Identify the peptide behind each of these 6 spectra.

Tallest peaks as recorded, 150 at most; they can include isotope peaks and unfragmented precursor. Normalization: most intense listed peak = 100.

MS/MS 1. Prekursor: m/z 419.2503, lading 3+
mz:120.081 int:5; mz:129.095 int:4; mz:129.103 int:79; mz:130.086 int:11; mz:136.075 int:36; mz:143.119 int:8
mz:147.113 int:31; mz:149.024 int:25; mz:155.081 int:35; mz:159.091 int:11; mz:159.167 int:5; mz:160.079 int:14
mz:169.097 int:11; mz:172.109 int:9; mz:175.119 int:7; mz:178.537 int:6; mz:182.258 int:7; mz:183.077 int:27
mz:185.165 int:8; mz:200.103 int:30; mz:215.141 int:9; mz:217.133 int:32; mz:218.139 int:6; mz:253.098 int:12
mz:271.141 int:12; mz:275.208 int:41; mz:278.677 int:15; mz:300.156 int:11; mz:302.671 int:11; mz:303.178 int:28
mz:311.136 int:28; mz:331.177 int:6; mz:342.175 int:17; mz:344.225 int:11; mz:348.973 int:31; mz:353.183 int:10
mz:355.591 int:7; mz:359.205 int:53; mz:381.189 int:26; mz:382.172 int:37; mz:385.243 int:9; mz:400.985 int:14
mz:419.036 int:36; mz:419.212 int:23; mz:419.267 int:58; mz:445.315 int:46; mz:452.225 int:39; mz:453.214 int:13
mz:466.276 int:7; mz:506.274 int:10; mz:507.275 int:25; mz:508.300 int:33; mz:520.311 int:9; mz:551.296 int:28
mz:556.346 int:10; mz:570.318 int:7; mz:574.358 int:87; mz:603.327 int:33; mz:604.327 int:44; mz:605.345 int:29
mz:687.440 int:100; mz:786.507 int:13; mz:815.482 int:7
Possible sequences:
1) QAQAAVLEGIKK (prob. 99%)
PTMs: none; Theoretical neutral mass: 1254.7296 Da; Precursor mass error: -0.4 ppm; Precursor neutral mass: 1254.729 Da; Order not fixed by the main ion series: Q1-A2, Q3-A5, G9-I10
Assignments: {"147.113": "y1", "275.208": "y2", "445.315": "y4", "574.358": "y5", "687.440": "y6", "344.225": "y6^2", "786.507": "y7", "200.103": "b2", "129.103": "y1-H2O", "130.086": "y1-NH3", "556.346": "y5-H2O", "278.677": "y5-H2O^2", "385.243": "y7-NH3^2", "520.311": "y10-NH3^2", "183.077": "b2-NH3", "311.136": "b3-NH3", "381.189": "b4-H2O", "382.172": "b4-NH3", "452.225": "b5-H2O", "453.214": "b5-NH3", "551.296": "b6-H2O", "172.109": "a2", "271.141": "internal-AQA", "300.156": "internal-LEG", "342.175": "internal-AQAA"}

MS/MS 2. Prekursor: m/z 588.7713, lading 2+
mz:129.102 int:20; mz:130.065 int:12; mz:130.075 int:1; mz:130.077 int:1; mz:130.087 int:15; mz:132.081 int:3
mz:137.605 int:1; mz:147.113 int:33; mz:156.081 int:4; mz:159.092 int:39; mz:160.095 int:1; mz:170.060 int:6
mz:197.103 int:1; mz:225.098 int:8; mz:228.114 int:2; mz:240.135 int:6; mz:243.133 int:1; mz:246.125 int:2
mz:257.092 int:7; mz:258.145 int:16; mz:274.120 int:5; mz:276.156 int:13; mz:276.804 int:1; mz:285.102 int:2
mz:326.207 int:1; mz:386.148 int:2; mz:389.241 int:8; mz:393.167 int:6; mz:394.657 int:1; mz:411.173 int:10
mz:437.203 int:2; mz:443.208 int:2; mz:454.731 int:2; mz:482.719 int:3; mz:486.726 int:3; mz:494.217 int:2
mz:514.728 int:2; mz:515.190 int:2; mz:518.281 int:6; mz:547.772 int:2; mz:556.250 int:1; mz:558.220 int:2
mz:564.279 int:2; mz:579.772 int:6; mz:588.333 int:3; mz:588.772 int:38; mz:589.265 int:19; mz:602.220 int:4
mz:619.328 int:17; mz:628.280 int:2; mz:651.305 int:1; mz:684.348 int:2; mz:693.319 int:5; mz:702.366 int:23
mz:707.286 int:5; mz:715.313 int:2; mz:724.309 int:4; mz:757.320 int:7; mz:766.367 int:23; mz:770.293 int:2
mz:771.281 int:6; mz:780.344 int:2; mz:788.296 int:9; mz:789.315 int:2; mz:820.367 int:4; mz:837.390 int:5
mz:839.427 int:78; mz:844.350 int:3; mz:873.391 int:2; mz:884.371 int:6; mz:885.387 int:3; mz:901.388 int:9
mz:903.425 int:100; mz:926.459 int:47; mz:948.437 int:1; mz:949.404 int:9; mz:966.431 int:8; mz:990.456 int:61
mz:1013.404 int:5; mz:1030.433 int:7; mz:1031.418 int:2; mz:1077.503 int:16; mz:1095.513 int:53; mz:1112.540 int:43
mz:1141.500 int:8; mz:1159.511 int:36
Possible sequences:
1) WSHM[Oxidation]TELEK (prob. 99%)
PTMs: oxidation on M4; Theoretical neutral mass: 1175.5281 Da; Precursor mass error: -0.1 ppm; Precursor neutral mass: 1175.528 Da; Order not fixed by the main ion series: none
Assignments: {"147.113": "y1", "276.156": "y2", "389.241": "y3", "518.281": "y4", "619.328": "y5", "766.367": "y6", "903.425": "y7", "990.456": "y8", "274.120": "b2", "411.173": "b3", "558.220": "b4", "788.296": "b6", "394.657": "b6^2", "901.388": "b7", "1030.433": "b8", "129.102": "y1-H2O", "130.087": "y1-NH3", "258.145": "y2-H2O", "702.366": "y6-CH4SO", "839.427": "y7-CH4SO", "443.208": "y7-H2O^2", "926.459": "y8-CH4SO", "486.726": "y8-H2O^2", "393.167": "b3-H2O", "494.217": "b4-CH4SO", "724.309": "b6-CH4SO", "770.293": "b6-H2O", "837.390": "b7-CH4SO", "966.431": "b8-CH4SO", "246.125": "a2", "873.391": "a7", "579.772": "precursor-H2O^2", "588.772": "precursor^2", "197.103": "internal-SH-CO", "225.098": "internal-SH", "243.133": "internal-EL", "285.102": "internal-HM[Oxidation]", "386.148": "internal-HM[Oxidation]T", "515.190": "internal-HM[Oxidation]TE", "159.092": "immonium W", "160.095": "immonium W iso1"}

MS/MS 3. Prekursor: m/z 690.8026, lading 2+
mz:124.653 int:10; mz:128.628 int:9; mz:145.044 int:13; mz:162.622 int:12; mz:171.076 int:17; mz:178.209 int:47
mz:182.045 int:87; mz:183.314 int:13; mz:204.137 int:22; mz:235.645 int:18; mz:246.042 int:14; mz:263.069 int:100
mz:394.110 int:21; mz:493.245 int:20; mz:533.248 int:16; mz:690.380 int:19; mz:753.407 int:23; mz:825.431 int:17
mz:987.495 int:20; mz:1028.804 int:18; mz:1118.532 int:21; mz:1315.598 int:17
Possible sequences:
1) DM[Oxidation]MYALFSAMGK (prob. 90%)
PTMs: oxidation on M2; Theoretical neutral mass: 1379.5924 Da; Precursor mass error: -1.2 ppm; Precursor neutral mass: 1379.591 Da; Order not fixed by the main ion series: D1-M2, Y4-A5, L6-F7, S8-M10, G11-K12
Assignments: {"204.137": "y2", "493.245": "y5", "753.407": "y7", "987.495": "y9", "1118.532": "y10", "263.069": "b2", "394.110": "b3"}

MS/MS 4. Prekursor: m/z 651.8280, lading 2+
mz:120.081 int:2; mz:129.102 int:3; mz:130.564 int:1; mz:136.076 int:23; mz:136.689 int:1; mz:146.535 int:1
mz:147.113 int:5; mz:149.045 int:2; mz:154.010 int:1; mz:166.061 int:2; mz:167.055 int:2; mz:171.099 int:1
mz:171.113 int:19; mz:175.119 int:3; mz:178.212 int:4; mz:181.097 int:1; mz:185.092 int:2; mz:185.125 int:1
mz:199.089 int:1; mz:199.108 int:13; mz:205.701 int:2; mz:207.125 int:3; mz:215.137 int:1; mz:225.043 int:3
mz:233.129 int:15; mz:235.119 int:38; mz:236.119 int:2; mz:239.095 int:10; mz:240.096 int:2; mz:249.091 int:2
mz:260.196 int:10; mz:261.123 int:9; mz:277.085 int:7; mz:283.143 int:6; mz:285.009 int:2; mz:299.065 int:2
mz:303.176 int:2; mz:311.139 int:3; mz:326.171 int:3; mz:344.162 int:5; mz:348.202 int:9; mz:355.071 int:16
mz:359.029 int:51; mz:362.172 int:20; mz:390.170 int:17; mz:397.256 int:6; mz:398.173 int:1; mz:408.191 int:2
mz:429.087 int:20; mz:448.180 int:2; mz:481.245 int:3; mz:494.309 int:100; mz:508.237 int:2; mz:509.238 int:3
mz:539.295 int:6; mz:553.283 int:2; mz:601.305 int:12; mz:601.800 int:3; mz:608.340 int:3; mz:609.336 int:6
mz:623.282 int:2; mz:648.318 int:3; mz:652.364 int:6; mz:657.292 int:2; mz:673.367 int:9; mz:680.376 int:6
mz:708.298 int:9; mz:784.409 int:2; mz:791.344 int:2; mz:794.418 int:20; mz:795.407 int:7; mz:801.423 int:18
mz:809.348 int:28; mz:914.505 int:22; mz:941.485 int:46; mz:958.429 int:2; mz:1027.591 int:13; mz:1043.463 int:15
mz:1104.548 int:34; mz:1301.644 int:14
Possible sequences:
1) TPYFNADPHIK (prob. 99%)
PTMs: none; Theoretical neutral mass: 1301.6404 Da; Precursor mass error: +0.8 ppm; Precursor neutral mass: 1301.641 Da; Order not fixed by the main ion series: none
Assignments: {"147.113": "y1", "260.196": "y2", "397.256": "y3", "494.309": "y4", "609.336": "y5", "680.376": "y6", "794.418": "y7", "941.485": "y8", "1104.548": "y9", "601.305": "y10^2", "199.108": "b2", "362.172": "b3", "509.238": "b4", "623.282": "b5", "809.348": "b7", "1043.463": "b9", "129.102": "y1-H2O", "181.097": "b2-H2O", "344.162": "b3-H2O", "791.344": "b7-H2O", "171.113": "a2", "481.245": "a4", "207.125": "internal-PH-CO", "233.129": "internal-PY-CO", "235.119": "internal-PH", "261.123": "internal-PY", "283.143": "internal-YF-CO", "311.139": "internal-YF", "348.202": "internal-PHI", "408.191": "internal-PYF", "448.180": "internal-FNAD", "708.298": "internal-PYFNAD", "120.081": "immonium F", "136.076": "immonium Y"}

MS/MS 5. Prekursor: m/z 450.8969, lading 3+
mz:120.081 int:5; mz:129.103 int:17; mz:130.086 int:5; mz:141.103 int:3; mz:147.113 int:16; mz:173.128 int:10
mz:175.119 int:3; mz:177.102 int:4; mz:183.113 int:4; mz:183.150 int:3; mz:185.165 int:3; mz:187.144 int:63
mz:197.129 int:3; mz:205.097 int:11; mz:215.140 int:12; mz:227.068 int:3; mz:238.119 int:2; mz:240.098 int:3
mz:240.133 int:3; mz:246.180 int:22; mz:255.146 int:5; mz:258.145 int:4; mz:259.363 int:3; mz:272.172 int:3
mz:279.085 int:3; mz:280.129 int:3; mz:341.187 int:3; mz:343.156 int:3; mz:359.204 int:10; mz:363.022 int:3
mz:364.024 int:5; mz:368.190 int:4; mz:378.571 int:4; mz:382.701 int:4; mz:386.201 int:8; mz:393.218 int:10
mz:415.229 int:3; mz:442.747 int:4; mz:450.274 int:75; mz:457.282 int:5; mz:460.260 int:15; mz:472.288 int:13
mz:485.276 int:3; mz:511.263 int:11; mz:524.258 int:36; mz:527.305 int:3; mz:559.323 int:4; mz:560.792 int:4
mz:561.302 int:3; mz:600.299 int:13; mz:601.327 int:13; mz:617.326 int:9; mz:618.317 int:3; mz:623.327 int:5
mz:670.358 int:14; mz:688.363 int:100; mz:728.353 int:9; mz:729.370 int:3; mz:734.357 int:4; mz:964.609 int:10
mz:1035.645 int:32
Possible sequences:
1) KEQVDQVMM[Oxidation]VK (prob. 95%)
PTMs: oxidation on M9; Theoretical neutral mass: 1349.6683 Da; Precursor mass error: +0.4 ppm; Precursor neutral mass: 1349.669 Da; Order not fixed by the main ion series: K1-E2
Assignments: {"147.113": "y1", "246.180": "y2", "393.218": "y3", "524.258": "y4", "623.327": "y5", "258.145": "b2", "386.201": "b3", "485.276": "b4", "600.299": "b5", "728.353": "b6", "129.103": "y1-H2O", "130.086": "y1-NH3", "460.260": "y4-CH4SO", "734.357": "y6-NH3", "240.133": "b2-H2O", "368.190": "b3-H2O"}

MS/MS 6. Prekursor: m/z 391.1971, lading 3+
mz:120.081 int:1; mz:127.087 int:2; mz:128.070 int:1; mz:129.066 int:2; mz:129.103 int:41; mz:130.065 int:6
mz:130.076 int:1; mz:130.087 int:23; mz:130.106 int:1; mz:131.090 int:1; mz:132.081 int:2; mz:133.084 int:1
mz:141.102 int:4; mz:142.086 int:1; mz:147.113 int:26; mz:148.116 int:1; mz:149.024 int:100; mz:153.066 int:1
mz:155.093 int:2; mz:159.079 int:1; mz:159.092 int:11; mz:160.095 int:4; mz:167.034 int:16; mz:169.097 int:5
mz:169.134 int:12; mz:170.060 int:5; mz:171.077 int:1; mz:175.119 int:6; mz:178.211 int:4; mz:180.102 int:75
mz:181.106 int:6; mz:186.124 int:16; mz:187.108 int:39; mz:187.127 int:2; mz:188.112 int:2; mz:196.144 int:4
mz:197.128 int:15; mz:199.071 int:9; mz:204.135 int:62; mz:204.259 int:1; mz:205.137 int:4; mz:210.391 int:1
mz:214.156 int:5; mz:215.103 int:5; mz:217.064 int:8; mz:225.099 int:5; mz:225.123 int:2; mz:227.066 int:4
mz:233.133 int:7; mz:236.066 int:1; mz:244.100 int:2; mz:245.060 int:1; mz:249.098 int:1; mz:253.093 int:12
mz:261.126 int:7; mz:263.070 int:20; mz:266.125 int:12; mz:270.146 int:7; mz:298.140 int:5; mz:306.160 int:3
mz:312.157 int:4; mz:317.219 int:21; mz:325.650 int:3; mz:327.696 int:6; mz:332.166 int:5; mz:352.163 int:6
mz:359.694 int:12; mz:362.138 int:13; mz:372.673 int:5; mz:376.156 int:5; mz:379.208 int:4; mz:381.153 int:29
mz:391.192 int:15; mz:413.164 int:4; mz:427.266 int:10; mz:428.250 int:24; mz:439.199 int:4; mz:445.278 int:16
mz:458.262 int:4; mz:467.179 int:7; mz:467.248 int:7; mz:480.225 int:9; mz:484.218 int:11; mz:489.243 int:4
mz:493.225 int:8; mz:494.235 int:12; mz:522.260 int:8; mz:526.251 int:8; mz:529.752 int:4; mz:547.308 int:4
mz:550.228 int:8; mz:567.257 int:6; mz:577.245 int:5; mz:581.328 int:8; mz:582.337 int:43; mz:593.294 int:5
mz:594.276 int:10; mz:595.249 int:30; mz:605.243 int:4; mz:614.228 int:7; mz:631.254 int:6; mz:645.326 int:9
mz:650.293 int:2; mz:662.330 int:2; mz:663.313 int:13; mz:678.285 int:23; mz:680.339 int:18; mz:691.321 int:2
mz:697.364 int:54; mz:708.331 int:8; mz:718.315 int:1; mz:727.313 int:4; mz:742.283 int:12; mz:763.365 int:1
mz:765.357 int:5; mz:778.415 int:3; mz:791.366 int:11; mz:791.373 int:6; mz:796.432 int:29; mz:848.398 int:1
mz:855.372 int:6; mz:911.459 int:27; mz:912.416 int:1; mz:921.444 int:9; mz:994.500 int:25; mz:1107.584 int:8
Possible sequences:
1) LM[Oxidation]DVDHQIGK (prob. 99%)
PTMs: oxidation on M2; Theoretical neutral mass: 1170.5703 Da; Precursor mass error: -0.7 ppm; Precursor neutral mass: 1170.569 Da; Order not fixed by the main ion series: none
Assignments: {"147.113": "y1", "204.135": "y2", "317.219": "y3", "445.278": "y4", "582.337": "y5", "697.364": "y6", "796.432": "y7", "911.459": "y8", "529.752": "y9^2", "261.126": "b2", "376.156": "b3", "727.313": "b6", "855.372": "b7", "129.103": "y1-H2O", "130.087": "y1-NH3", "186.124": "y2-H2O", "187.108": "y2-NH3", "427.266": "y4-H2O", "428.250": "y4-NH3", "680.339": "y6-NH3", "778.415": "y7-H2O", "994.500": "y9-CH4SO", "197.128": "b2-CH4SO", "312.157": "b3-CH4SO", "526.251": "b5-CH4SO", "663.313": "b6-CH4SO", "791.373": "b7-CH4SO", "233.133": "a2", "352.163": "internal-VDH", "362.138": "internal-M[Oxidation]DV", "379.208": "internal-HQI", "381.153": "internal-DHQ", "480.225": "internal-VDHQ", "494.235": "internal-DHQI", "131.090": "y1-NH3 iso1", "148.116": "y1 iso1", "187.127": "y2-H2O iso1", "188.112": "y2-NH3 iso1", "205.137": "y2 iso1"}

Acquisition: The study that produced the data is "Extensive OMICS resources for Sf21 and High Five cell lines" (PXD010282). Species listed for the study: Spodoptera frugiperda and Trichoplusia ni. The sample was digested using trypsin. The peak lists were processed by MaxQuant, which moves fragments of known charge to their 1+ m/z.